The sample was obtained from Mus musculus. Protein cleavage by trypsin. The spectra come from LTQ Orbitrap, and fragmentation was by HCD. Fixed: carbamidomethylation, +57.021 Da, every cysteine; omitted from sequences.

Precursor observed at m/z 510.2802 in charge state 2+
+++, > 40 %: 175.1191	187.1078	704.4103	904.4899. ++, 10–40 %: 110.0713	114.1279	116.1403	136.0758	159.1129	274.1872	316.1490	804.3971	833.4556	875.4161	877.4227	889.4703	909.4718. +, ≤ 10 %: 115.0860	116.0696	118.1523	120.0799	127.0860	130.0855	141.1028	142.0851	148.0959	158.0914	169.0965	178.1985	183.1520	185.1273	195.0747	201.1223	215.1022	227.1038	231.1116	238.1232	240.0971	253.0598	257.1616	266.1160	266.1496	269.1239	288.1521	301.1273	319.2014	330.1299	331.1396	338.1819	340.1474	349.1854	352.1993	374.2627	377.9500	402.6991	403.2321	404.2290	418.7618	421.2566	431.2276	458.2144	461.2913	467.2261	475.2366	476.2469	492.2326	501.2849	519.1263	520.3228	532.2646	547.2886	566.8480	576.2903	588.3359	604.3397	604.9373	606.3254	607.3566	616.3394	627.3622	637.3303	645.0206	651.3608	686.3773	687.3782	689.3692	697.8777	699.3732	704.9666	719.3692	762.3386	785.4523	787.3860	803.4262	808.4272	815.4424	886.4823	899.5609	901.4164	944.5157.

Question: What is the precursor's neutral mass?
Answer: 1018.546 Da, i.e. (m/z − 1.00728) × 2.

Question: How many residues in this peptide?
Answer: It contains 9 residues.

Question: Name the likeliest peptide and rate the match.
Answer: [Dimethyl]-SAEPSVFVR, 0.90

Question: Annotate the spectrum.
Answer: 175.1191 y1, 274.1872 y2, 421.2566 y3, 520.3228 y4, 607.3566 y5, 704.4103 y6, 833.4556 y7, 904.4899 y8, 116.0696 b1, 187.1078 b2, 316.1490 b3, 158.0914 y1-17, 257.1616 y2-17, 404.2290 y3-17, 687.3782 y6-17, 815.4424 y7-18, 886.4823 y8-18, 169.0965 b2-18, 159.1129 a2, 288.1521 a3, 227.1038 EP internal, 431.2276 PSVF internal, 120.0799 imm(F)

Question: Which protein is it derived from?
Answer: Glutamate receptor 2 (Gria2, P23819), residues 697 to 705 (other genes whose proteins hold it: 1).

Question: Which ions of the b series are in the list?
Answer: b1, b2 and b3.

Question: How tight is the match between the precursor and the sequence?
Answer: The expected m/z is 510.2796, making the error +1.1 ppm.